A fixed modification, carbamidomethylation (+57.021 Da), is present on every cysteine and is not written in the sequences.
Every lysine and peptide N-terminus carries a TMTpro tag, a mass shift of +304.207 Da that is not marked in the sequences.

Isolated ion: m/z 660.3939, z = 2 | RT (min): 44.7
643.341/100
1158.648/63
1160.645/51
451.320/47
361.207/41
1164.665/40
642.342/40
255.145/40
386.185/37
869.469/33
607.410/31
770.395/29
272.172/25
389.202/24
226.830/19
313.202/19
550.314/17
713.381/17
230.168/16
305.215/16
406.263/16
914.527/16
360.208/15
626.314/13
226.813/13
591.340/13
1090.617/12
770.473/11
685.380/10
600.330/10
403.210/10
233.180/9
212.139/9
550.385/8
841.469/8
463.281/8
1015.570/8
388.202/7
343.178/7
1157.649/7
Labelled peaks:
ion	m/z
y1+	451.320
b6+	869.469
y3+	607.410
b5+	770.395
b3+	550.314
b4+	713.381
cleaved tag	305.215
b1+	406.263
y6+	914.527
y4+	770.473
a4+	685.380
y2+	550.385
a6+	841.469
b2+	463.281
Assignment: TGSYGVK (near certain, 99%)
Chemical formula: C47[13C]14H100N10[15N]4O17; Calculated monoisotopic mass: 1318.7742 Da; Precursor error: -0.7 ppm; Share of listed intensity explained: 29%; Cleavages seen: 6 of 6; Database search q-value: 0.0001; Stretches of unproven order: none

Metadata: Organism: Bdellovibrio bacteriovorus HD100. Sample details: strain: HD100 and K-12 MG1655; material: cell pellet; genotype: wild type; medium: Ca/HEPES buffer. For digestion, trypsin was used. Instrument for these spectra: Orbitrap Fusion Lumos.